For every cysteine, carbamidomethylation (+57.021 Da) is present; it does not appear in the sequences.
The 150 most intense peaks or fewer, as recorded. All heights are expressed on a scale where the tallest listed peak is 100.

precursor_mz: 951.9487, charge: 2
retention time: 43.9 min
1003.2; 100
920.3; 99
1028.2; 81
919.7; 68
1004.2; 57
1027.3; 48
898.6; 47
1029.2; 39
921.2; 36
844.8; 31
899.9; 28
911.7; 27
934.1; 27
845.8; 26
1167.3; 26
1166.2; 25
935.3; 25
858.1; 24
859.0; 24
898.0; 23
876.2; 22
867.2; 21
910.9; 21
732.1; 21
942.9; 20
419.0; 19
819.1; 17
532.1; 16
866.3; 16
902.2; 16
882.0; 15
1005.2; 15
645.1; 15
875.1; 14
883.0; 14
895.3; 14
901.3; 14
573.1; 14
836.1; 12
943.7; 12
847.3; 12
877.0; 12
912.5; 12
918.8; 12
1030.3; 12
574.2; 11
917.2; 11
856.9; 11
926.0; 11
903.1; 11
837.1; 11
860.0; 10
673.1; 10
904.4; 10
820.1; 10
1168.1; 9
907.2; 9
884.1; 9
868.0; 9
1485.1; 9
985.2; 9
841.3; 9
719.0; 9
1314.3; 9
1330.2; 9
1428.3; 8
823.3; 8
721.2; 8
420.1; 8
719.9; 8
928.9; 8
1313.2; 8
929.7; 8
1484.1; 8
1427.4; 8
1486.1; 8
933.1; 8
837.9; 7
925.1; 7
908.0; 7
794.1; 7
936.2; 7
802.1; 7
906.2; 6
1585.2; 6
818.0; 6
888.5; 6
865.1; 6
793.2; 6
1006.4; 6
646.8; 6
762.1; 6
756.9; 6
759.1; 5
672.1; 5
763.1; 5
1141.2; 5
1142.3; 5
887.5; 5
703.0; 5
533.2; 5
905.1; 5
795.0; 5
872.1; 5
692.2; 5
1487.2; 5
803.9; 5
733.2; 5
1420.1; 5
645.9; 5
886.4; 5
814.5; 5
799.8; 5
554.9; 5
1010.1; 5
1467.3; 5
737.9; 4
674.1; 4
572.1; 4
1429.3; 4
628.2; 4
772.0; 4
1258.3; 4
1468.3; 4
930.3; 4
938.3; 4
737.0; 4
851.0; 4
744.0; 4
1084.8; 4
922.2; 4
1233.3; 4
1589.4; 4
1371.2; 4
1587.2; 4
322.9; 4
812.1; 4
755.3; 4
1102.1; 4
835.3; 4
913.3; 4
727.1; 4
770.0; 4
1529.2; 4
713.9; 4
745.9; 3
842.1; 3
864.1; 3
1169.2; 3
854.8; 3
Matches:
  LGM(ox)GTNM(ox)YPSSSLLGQSK: 99%
Modified residues: oxidation on M3 and oxidation on M7
Error: -1.8 ppm
Explained intensity: 23%
Backbone bonds with an ion: 11 of 17
Measured neutral mass: 1901.883 Da
Ions assigned: 419.0: y4; 532.1: y5; 533.2: y5 M+1; 572.1: b6-H2O; 645.1: y6; 719.0: b7-H2O; 732.1: y7; 733.2: y7 M+1; 737.0: b7; 819.1: y8; 820.1: y8 M+1; 872.1: a8; 882.0: b8-H2O; 895.3: y17^2+; 899.9: b8; 906.2: y9; 942.9: p-H2O^2+; 1003.2: y10; 1004.2: y10 M+1; 1166.2: y11; 1258.3: b12; 1313.2: y12; 1371.2: b13; 1427.4: y13; 1428.3: y13 M+1; 1467.3: b14-NH3; 1468.3: b14-NH3 M+1

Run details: The peptides come from proteins digested with trypsin. Fragmentation used: CID. MS2 resolution: low (0.5 m/z tolerance).